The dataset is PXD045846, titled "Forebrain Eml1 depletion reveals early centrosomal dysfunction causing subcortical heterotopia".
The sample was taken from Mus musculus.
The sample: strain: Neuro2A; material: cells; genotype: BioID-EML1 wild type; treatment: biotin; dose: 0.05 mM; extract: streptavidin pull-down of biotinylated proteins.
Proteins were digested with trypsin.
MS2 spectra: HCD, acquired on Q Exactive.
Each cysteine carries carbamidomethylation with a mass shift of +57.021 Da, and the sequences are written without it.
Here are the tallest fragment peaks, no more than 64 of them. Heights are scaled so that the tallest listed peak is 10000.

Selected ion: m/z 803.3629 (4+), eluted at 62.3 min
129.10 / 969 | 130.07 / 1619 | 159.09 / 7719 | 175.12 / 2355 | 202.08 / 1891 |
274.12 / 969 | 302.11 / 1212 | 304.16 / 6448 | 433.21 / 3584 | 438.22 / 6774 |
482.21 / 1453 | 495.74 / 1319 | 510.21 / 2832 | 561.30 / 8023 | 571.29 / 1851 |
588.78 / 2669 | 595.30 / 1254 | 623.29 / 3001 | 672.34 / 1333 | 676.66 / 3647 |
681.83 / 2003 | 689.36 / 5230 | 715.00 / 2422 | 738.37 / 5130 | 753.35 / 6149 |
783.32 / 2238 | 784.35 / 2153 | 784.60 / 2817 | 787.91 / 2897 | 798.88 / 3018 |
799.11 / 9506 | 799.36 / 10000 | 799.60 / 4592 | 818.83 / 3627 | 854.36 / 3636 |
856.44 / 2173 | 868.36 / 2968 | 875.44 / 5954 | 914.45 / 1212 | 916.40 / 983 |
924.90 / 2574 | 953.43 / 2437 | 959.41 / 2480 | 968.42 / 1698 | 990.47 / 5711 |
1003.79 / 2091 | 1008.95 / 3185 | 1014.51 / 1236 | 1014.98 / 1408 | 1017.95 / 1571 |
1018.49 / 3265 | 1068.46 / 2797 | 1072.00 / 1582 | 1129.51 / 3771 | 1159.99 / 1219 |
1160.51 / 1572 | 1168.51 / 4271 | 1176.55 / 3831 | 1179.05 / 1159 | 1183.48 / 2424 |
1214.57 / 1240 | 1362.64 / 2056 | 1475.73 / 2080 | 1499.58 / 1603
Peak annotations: 799.36 [p-NH3 4+ iso1], 799.11 [p-NH3 4+], 561.30 [y_4], 159.09 [imm. W], 438.22 [y_6 2+], 304.16 [y_2], 753.35 [y_18 3+], 875.44 [y_6], 990.47 [y_7], 689.36 [y_5], 738.37 [y_11 2+], 799.60 [p-NH3 4+ iso2], 1168.51 [b_22 2+], 1176.55 [y_8], 1129.51 [y_18 2+], 676.66 [y_16 3+], 854.36 [b_9], 818.83 [b_16 2+], 433.21 [y_3], 1008.95 [b_20-H2O 2+], 623.29 [b_7], 868.36 [b_17 2+], 787.91 [y_12 2+], 510.21 [b_6], 1068.46 [b_11], 588.78 [y_8 2+], 924.90 [b_18 2+], 959.41 [b_19-H2O 2+], 953.43 [b_10], 1183.48 [b_12], 715.00 [y_17 3+], 175.12 [y_1], 783.32 [b_8], 856.44 [y_13 2+], 1003.79 [y_26 3+], 1475.73 [y_11], 1362.64 [y_10], 681.83 [y_10 2+], 202.08 [b_2], 571.29 [y_13 3+], 968.42 [b_19 2+], 1499.58 [b_15], 1072.00 [y_17 2+], 1017.95 [b_20 2+], 482.21 [a_6], 672.34 [y_5-NH3], 495.74 [y_7 2+], 595.30 [a_7], 1214.57 [y_20 2+], 1159.99 [b_22-NH3 2+], 302.11 [internal WD], 1179.05 [y_19 2+], 274.12 [internal LC]
Suggested sequence: SNGGGHLCAVDDSNDHVLSVWDWQKEER 0.99
PTMs: only the fixed ones; Share of listed intensity explained: 90%; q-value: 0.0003; Neutral mass: 3209.422 Da; Order not fixed by the main ion series: S1-N2, G3-H6, S13-D15